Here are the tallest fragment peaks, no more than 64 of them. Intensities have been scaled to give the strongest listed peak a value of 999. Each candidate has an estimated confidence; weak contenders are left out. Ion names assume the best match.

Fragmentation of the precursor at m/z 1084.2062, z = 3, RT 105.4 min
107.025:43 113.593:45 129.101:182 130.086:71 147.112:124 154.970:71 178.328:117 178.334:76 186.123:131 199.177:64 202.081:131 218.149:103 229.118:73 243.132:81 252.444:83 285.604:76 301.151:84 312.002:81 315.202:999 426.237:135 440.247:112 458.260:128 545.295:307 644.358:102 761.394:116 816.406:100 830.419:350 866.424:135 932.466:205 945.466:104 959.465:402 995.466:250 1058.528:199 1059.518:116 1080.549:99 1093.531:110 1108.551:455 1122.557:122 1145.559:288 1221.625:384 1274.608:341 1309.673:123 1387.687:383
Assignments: 147.112 -> y1 +K | 218.149 -> y2 +A | 315.202 -> y3 +P | 458.260 -> y4 +E(me) | 545.295 -> y5 +S | 644.358 -> y6 +V | 830.419 -> y8 +GE | 959.465 -> y9 +E | 1058.528 -> y10 +V | 1145.559 -> y11 +S | 1274.608 -> y12 +E | 1387.687 -> y13 +L | 866.424 -> b8 | 995.466 -> b9 +E | 1108.551 -> b10 +I | 1221.625 -> b11 +I | 761.394 -> b14++ +SNV | 932.466 -> b17++ +ENV | 129.101 -> y1-H2O | 130.086 -> y1-NH3 | 440.247 -> y4-H2O | 1080.549 -> a10 | 202.081 -> internal SN | 229.118 -> internal VE | 243.132 -> internal EI | 301.151 -> internal SNV
Possible sequences:
1) KLSFSSSEEIISNVENVLESVEGEVSE(me)PAK 90%
Modifications: methylation on E27
Error: -5.3 ppm
Intensity explained: 79%
Observed mass: 3249.597 Da
Stretches of unproven order: K1-E8, S12-V14, E15-V17, G23-E24

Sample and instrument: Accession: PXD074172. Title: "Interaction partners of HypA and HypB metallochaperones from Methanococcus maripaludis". Derived from Methanococcus maripaludis. Sample conditions: material: Strep-Tactin affinity-purified protein complexes. Protease for the digest: trypsin. Tandem mass spectra were obtained on Orbitrap Fusion Lumos.